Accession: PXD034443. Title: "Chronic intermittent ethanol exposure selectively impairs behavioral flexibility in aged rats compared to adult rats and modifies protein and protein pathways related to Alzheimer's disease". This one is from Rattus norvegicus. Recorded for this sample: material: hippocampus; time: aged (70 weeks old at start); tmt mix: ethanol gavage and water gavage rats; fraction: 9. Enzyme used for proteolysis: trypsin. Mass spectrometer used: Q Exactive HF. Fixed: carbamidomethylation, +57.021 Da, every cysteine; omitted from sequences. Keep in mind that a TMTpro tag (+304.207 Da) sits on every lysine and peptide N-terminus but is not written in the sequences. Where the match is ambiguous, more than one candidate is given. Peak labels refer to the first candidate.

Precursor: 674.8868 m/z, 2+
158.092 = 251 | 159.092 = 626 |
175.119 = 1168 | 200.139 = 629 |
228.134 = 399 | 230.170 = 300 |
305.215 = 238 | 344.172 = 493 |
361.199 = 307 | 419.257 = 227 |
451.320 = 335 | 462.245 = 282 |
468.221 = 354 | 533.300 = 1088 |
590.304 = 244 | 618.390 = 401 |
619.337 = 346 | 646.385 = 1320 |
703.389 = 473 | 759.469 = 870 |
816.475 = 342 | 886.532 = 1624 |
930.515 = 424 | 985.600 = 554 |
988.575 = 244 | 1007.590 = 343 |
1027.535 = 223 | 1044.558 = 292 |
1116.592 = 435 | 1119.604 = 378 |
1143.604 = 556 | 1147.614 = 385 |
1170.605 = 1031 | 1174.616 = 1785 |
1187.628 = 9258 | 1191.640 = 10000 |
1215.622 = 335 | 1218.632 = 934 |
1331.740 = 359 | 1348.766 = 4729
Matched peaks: 175.119 y1 +R | 361.199 y2 +W | 462.245 y3 +T | 590.304 y4 +Q | 703.389 y5 +I | 816.475 y6 +I | 930.515 y7 +N | 419.257 b1 +N | 533.300 b2 +N | 646.385 b3 +I | 759.469 b4 +I | 988.575 b6 +QT | 158.092 y1-NH3 | 344.172 y2-NH3 | 618.390 a3 | 1348.766 parent | 159.092 Imm-W | 305.215 whole tag
Proposed sequence: NNIIQTWR
P(correct): 0.99
Modified residues: only the fixed ones; Chemical formula: C54[13C]7H98N16[15N]2O16; Theoretical neutral mass: 1347.7584 Da; Mass error: +0.5 ppm; Intensity explained: 31%; Cleavages seen: 7 of 7; Taxon: Rattus norvegicus; Order taken from the database: none